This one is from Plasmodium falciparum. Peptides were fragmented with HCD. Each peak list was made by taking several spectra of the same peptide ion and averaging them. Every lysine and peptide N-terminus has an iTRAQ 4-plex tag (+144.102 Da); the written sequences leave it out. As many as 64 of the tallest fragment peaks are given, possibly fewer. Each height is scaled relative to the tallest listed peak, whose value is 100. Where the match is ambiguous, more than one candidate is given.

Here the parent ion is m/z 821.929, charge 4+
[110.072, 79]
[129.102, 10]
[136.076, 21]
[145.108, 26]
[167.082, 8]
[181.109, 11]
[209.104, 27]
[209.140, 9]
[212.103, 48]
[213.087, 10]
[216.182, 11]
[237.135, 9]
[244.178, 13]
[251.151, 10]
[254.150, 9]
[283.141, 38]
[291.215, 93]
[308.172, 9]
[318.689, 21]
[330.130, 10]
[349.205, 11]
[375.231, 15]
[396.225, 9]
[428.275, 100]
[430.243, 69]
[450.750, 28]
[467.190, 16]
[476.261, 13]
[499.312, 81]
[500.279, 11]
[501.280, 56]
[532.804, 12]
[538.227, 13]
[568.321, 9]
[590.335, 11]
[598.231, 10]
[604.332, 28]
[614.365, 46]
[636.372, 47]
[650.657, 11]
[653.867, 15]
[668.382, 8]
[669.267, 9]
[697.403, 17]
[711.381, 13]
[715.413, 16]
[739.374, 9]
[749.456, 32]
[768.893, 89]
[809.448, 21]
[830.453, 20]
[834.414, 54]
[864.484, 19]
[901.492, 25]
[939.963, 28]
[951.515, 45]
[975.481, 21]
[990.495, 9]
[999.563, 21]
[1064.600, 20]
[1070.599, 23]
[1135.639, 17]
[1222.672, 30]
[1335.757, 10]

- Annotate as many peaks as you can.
  y1	291.215
y2	428.275
y3	499.312
y4	636.372
y4(2+)	318.689
y5	749.456
y5(2+)	375.231
y6	864.484
y7	951.515
y7(2+)	476.261
y8	1064.600
y8(2+)	532.804
y9	1135.639
y9(2+)	568.321
y10	1222.672
y11	1335.757
y11(2+)	668.382
y14(2+)	809.448
b1	244.178
b3	430.243
b4	501.280
b5	614.365
b6	715.413
b9	999.563
b10	1070.599
b11(2+)	604.332
b12(2+)	653.867
b13(2+)	711.381
b14(2+)	768.893
b15(2+)	834.414
b17(2+)	939.963
b18(2+)	975.481
b6-H2O	697.403
a1	216.182
internal AH-CO	181.109
internal AH	209.104
internal HV-CO	209.140
internal PN	212.103
internal HV	237.135
internal LH	251.151
internal PNA	283.141
internal VAH	308.172
internal VDD	330.130
internal PNAL	396.225
internal HVDD	467.190
H immonium	110.072
whole tag	145.108

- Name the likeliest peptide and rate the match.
  VADALTNAVAHVDDMPNALSALSDLHAHK - 0.99

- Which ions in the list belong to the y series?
  y1, y2, y3, y4, y5, y6, y7, y8, y9, y10, y11 and y14.